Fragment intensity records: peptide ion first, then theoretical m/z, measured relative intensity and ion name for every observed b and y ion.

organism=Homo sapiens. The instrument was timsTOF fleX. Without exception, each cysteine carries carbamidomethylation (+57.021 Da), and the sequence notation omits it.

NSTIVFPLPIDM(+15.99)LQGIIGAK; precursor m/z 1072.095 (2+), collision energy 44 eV
1271.703   100 = y12
1197.651   41 = b11
1082.625   34 = b10
1061.566   60 = y10
969.540   37 = b9
946.539   71 = y9
872.488   81 = b8

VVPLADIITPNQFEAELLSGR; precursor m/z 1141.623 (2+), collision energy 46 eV
1461.733   8 = y13
1360.686   3 = y12
1149.590   5 = y10
1133.656   12 = b11
1021.531   3 = y9
1019.614   8 = b10
922.561   100 = b9
874.463   12 = y8

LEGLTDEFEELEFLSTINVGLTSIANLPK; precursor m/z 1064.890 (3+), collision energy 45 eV
1163.510   56 = b10
1034.468   57 = b9
1015.580   41 = y19(2+)
1013.599   100 = y10
956.578   52 = y9
843.493   70 = y8
629.314   50 = b6

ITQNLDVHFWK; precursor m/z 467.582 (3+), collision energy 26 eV
1068.547   29 = b9
1058.542   100 = y8
944.499   69 = y7
921.479   9 = b8
831.415   41 = y6
716.388   27 = y5
416.211   56 = y6(2+)

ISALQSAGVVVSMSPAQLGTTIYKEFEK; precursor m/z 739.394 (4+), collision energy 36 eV
1221.633   9 = y23(2+)
1215.626   13 = y10
1025.599   21 = b11
1015.019   36 = y18(2+)
965.485   100 = y17(2+)
956.509   6 = y7
926.531   27 = b10
921.969   32 = y16(2+)
856.449   28 = y15(2+)
843.425   12 = y6
827.462   5 = b9
764.406   11 = y13(2+)
728.394   33 = b8
680.361   24 = y5

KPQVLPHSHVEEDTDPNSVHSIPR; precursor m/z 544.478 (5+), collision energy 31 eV
1123.637   28 = b10
1077.004   58 = y19(2+)
1024.569   66 = b9
1006.543   52 = y9
909.490   100 = y8
905.442   14 = b16(2+)
887.510   90 = b8
800.478   14 = b7
561.289   13 = y10(2+)

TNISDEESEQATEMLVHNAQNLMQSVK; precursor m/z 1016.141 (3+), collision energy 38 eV
1129.549   61 = y20(2+)
1086.033   77 = y19(2+)
1050.463   80 = b19(2+)
1021.512   12 = y18(2+)
1018.535   67 = y9
957.482   100 = y17(2+)

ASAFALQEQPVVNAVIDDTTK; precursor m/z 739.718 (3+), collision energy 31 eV
1142.584   10 = b11
1075.563   58 = y10
1043.516   26 = b10
994.520   77 = y18(2+)
976.495   100 = y9
946.463   94 = b9
920.986   52 = y17(2+)
862.452   28 = y8
828.926   56 = y15(2+)
818.404   11 = b8
791.415   32 = y7

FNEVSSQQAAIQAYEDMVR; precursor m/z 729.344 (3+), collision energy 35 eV
1175.569   21 = b11
1062.485   100 = b10
1011.456   9 = y8
991.448   42 = b9
920.411   59 = b8
883.398   10 = y7
812.361   27 = y6
490.230   18 = b4

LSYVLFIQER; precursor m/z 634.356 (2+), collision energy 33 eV
1154.620   100 = y9
1067.588   46 = y8
964.550   31 = b8
904.525   73 = y7
805.457   67 = y6